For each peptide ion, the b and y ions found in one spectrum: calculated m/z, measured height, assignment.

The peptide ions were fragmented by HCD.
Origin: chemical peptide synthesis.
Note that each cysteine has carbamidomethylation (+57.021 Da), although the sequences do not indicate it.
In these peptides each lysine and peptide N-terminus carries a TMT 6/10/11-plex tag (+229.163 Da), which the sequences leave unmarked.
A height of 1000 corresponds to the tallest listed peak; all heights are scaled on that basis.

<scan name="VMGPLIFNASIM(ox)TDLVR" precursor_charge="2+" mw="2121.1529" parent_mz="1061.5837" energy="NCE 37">
<MZ>175.119 274.187 329.239 387.271 460.279 502.298 517.301 603.346 614.353 727.437 840.521 987.590 1101.633 1172.670 1259.702 1282.646 1372.786 1662.888</MZ>
<int>460 50 1000 750 600 260 440 90 90 600 500 200 160 120 100 30 40 30</int>
<annotation>"y1+" "y2+" "b1+" "y3+" "b2+" "y4+" "b3+" "y5+" "b4+" "b5+" "b6+" "b7+" "b8+" "b9+" "b10+" "y11+" "b11+" "y15+"</annotation>
</scan>

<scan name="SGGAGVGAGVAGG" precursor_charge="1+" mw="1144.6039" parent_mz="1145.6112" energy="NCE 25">
<MZ>317.202 374.224 431.245 488.246 502.282 559.304 587.315 644.336 658.372 715.394 772.395 786.431 829.416 843.452 942.521 1013.558 1070.579</MZ>
<int>90 70 80 60 320 210 30 50 990 340 30 610 90 330 1000 760 230</int>
<annotation>"b1+" "b2+" "b3+" "y7+" "b4+" "b5+" "y8+" "y9+" "b6+" "b7+" "y11+" "b8+" "y12+" "b9+" "b10+" "b11+" "b12+"</annotation>
</scan>

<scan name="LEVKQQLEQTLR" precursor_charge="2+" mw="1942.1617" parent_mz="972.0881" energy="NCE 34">
<MZ>175.119 288.203 343.254 389.251 472.297 517.309 571.365 592.874 646.352 649.416 686.909 713.937 736.443 759.436 777.966 800.965 828.490 885.032 887.495 928.623 1015.553 1056.682 1184.740 1297.824 1372.811 1426.867 1471.879 1554.926 1600.922 1769.057</MZ>
<int>850 190 590 160 1000 670 310 390 180 240 130 390 240 210 510 260 340 160 220 290 360 290 310 210 350 310 360 130 350 410</int>
<annotation>"y1+" "y2+" "b1+" "y3+" "b2+" "y4+" "b3+" "b6++" "y5+" "b7++" "y9++" "b8++" "y10++" "y6+" "b9++" "y11++" "b10++" "b11++" "y7+" "b4+" "y8+" "b5+" "b6+" "b7+" "y9+" "b8+" "y10+" "b9+" "y11+" "b11+"</annotation>
</scan>

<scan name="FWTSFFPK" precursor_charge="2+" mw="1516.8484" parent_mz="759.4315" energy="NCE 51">
<MZ>376.276 377.239 473.328 563.318 664.366 751.398 898.466</MZ>
<int>330 1000 630 330 260 160 10</int>
<annotation>"y1+" "b1+" "y2+" "b2+" "b3+" "b4+" "b5+"</annotation>
</scan>

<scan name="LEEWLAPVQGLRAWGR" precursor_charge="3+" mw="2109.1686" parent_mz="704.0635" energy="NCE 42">
<MZ>175.119 232.140 323.183 343.254 379.725 408.235 418.220 472.297 489.257 521.799 570.325 601.339 605.844 645.358 662.386 755.425 758.442 787.419 811.467 815.464 819.947 884.468 900.503 943.522 968.536 971.540 1042.590 1139.643 1167.661 1210.680 1323.764</MZ>
<int>370 110 20 290 20 60 100 340 230 10 290 1000 170 10 110 210 20 790 40 30 110 110 280 30 60 210 10 80 40 40 20</int>
<annotation>"y1+" "y2+" "y5++" "b1+" "y6++" "y7++" "y3+" "b2+" "y4+" "y9++" "y10++" "b3+" "y11++" "y5+" "y12++" "y13++" "y6+" "b4+" "b12++" "y7+" "y14++" "y15++" "b5+" "y8+" "b15++" "b6+" "y9+" "y10+" "b8+" "y11+" "y12+"</annotation>
</scan>

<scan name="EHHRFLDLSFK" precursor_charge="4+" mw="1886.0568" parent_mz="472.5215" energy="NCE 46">
<MZ>248.639 262.176 263.815 312.838 317.169 359.213 376.276 388.875 395.220 468.754 496.272 523.344 525.296 582.809 610.376 633.331 936.500 1164.611</MZ>
<int>20 20 60 30 30 350 1000 70 250 90 310 410 100 560 150 70 30 10</int>
<annotation>"b2++" "y2++" "b4+++" "b5+++" "b3++" "b1+" "y1+" "b7+++" "b4++" "b5++" "b2+" "y2+" "b6++" "b7++" "y3+" "b3+" "b5+" "b7+"</annotation>
</scan>

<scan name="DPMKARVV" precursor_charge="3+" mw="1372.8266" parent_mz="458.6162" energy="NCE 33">
<MZ>118.086 217.155 345.197 442.250 465.778 501.296 515.326</MZ>
<int>20 20 550 30 280 50 1000</int>
<annotation>"y1+" "y2+" "b1+" "b2+" "b4++" "b5++" "y7++"</annotation>
</scan>

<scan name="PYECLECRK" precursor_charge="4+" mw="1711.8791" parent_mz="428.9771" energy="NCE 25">
<MZ>346.707 365.526 376.276 411.229 467.771 490.286 547.786 612.307 619.329</MZ>
<int>273 13 104 169 286 169 493 1000 39</int>
<annotation>"y3++" "y6+++" "y1+" "y4++" "y5++" "b2+" "y6++" "y7++" "b3+"</annotation>
</scan>

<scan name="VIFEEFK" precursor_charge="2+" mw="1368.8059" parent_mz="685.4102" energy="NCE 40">
<MZ>329.239 376.276 442.323 523.344 589.391 652.387 718.434 781.429 847.476 928.498 994.545 1041.582</MZ>
<int>680 1000 270 220 130 160 140 90 100 120 20 80</int>
<annotation>"b1+" "y1+" "b2+" "y2+" "b3+" "y3+" "b4+" "y4+" "b5+" "y5+" "b6+" "y6+"</annotation>
</scan>

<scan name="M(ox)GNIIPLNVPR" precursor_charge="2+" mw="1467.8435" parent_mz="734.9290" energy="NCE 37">
<MZ>175.119 272.172 348.214 371.240 404.756 434.227 461.298 485.283 548.270 598.367 661.354 695.420 774.438 808.504 921.588 984.575 1035.631 1092.652 1098.618 1197.686</MZ>
<int>400 630 20 170 50 20 30 140 130 180 380 1000 500 460 240 40 290 920 70 30</int>
<annotation>"y1+" "y2+" "y6++" "y3+" "y7++" "b2+" "y8++" "y4+" "b3+" "y5+" "b4+" "y6+" "b5+" "y7+" "y8+" "b7+" "y9+" "y10+" "b8+" "b9+"</annotation>
</scan>

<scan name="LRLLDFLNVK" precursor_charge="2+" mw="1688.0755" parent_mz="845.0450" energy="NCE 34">
<MZ>343.254 376.276 475.344 499.355 589.387 607.877 612.439 657.411 673.922 702.471 725.523 840.550 849.540 964.567 987.619 1077.651 1100.703 1190.735 1214.746 1313.814</MZ>
<int>20 370 110 80 90 70 20 30 30 50 60 1000 870 60 20 20 30 60 40 50</int>
<annotation>"b1+" "y1+" "y2+" "b2+" "y3+" "b8++" "b3+" "b9++" "y9++" "y4+" "b4+" "b5+" "y5+" "y6+" "b6+" "y7+" "b7+" "y8+" "b8+" "b9+"</annotation>
</scan>